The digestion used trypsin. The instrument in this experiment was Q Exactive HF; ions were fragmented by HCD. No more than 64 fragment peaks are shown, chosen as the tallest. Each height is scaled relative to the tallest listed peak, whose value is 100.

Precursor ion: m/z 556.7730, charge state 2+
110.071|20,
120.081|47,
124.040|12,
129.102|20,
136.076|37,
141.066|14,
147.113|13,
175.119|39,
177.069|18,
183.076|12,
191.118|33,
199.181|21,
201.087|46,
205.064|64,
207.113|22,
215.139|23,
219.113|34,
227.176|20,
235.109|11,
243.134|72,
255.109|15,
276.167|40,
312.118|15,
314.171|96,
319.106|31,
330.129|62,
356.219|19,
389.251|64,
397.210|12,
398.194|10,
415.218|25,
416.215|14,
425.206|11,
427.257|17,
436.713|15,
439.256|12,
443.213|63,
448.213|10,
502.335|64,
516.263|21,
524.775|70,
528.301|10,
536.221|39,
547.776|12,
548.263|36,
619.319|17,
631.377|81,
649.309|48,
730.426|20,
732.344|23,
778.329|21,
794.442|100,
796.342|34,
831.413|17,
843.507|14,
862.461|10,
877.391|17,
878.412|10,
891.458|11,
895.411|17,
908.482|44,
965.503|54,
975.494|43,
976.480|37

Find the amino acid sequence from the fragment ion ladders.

Given a precursor m/z of 556.7730 and a charge of 2+, the neutral mass equals 1111.531 Da.

y ions read from the C-terminal end; the starting point is water plus a proton (19.018):
y1 175.119: +156.101 = R
y2 276.167: +101.048 = T
y3 389.251: +113.084 = L/I
y4 502.335: +113.084 = L/I
y5 631.377: +129.042 = E
y6 794.442: +163.065 = Y
y7 908.482: +114.040 = N
y8 965.503: +57.021 = G
Spacing between the final y ion and MH+: 147.04 = M(+15.99)

Reading from the N-terminal end, the b series starts at a proton (1.007):
b2 205.064: +204.057 = tentatively G + M(+15.99), order unknown
b3 319.106: +114.042 = N

Calculated mass 1111.533 Da; matched peptide M[Oxidation]GNYEILTR. The steps do not tell L from I, so the letters chosen there are not shown by the ladders.

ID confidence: 99%
Peak annotations: 175.119 y1; 276.167 y2; 389.251 y3; 502.335 y4; 631.377 y5; 794.442 y6; 908.482 y7; 965.503 y8; 205.064 b2; 319.106 b3; 891.458 y7-NH3; 141.066 b2-CH4SO; 255.109 b3-CH4SO; 177.069 a2; 524.775 prec-CH4SO++; 548.263 prec-NH3++; 356.219 int(EIL); 136.076 immonium Y